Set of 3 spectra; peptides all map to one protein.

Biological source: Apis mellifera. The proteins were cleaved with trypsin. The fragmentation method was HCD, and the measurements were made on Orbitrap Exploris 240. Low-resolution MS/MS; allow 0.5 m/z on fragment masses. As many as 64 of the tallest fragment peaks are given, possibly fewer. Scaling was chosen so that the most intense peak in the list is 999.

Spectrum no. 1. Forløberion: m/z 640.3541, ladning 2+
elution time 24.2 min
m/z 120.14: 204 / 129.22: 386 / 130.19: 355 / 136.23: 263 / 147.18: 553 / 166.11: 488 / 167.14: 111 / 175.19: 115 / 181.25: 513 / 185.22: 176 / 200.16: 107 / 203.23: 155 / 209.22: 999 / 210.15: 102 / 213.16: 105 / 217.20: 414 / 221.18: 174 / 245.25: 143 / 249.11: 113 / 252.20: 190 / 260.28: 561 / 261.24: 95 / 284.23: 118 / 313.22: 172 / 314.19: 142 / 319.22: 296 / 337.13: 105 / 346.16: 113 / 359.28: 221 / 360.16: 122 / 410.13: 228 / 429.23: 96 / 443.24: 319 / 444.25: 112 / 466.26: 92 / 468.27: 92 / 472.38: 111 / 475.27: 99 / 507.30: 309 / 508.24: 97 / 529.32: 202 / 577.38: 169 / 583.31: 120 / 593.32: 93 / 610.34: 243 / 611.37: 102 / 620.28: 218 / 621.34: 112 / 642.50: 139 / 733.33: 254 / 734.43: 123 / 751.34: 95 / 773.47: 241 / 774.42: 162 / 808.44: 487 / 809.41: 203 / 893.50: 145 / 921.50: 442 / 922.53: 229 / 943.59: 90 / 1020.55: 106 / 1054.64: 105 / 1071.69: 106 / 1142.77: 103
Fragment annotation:
209.22,b2
260.28,y2
147.18,y1
181.25,a2
808.44,b8
921.50,b9
129.22,y1-H2O
319.22,b3-H2O
733.33,b7-H2O
610.34,a6
922.53,b9 isotope
359.28,y3
620.28,b6-H2O
809.41,b8 isotope
529.32,y5
893.50,a9
642.50,y6
734.43,b7-H2O isotope
472.38,y4
1020.55,b10
1071.69,y10
337.13,b3
1054.64,y10-NH3
1142.77,y11
751.34,b7
466.26,b4
943.59,y9
Match: HAQEGDLGLVLK
Probability correct: 99%
Competing matches: none found

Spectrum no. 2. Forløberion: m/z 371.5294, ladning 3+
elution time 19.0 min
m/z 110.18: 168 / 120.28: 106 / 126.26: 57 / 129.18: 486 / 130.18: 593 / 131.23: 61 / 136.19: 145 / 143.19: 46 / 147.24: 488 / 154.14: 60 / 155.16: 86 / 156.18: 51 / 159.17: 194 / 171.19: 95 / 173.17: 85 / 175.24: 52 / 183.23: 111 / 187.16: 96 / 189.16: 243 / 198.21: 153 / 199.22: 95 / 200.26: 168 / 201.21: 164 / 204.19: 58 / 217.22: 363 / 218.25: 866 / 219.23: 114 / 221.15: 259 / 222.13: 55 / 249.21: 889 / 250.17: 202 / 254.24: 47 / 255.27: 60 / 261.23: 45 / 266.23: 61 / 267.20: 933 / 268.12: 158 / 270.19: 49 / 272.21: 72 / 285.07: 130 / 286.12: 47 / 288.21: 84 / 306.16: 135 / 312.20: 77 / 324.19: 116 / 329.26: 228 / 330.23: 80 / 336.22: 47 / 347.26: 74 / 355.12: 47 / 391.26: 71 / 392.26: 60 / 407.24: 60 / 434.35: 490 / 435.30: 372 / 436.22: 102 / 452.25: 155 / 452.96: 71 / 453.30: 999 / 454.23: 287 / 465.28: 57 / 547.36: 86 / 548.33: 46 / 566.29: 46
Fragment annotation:
453.30,b3
267.20,b2
249.21,b2-H2O
218.25,y2
130.18,y1-NH3
434.35,y4
147.24,y1
129.18,y1-H2O
454.23,b3 isotope
329.26,y3-H2O
159.17,imm(W)
200.26,y2-H2O
110.18,imm(H)
547.36,y5
347.26,y3
566.29,b4
Match: EHWILSEAK
Probability correct: 99%
Competing matches: none found

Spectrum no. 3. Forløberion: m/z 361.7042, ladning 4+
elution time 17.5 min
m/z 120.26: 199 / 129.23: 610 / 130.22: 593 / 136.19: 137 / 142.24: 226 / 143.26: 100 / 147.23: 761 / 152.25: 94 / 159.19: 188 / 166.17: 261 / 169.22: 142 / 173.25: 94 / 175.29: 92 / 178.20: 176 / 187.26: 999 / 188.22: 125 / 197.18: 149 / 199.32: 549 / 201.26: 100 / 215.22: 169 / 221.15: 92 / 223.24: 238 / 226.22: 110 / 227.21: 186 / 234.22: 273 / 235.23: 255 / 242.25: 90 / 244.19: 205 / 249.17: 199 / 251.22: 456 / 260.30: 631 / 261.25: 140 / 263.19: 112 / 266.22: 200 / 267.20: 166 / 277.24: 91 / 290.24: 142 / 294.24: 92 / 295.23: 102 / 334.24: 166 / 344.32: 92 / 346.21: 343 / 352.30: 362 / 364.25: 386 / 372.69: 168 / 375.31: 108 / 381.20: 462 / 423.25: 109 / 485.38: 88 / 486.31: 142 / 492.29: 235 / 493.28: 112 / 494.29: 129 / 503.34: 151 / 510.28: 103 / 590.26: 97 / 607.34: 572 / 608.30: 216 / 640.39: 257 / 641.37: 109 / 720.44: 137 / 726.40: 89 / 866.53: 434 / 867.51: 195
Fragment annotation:
147.23,y1
260.30,y2
129.23,y1-H2O
199.32,a2
866.53,y7
640.39,y5
867.51,y7 isotope
227.21,b2
503.34,y4
486.31,y4-NH3
641.37,y5 isotope
375.31,y3
242.25,y2-H2O
485.38,y4-H2O
Match: LLTLHPEHQDLK
Probability correct: 99%
Competing matches: none found

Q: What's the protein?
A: Calnexin isoform X1 (552528, A0A7M7GL57).

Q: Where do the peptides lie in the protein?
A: EHWILSEAK (61-69), HAQEGDLGLVLK (92-103), LLTLHPEHQDLK (147-158).

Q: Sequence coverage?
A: 5% (33 of 602 residues).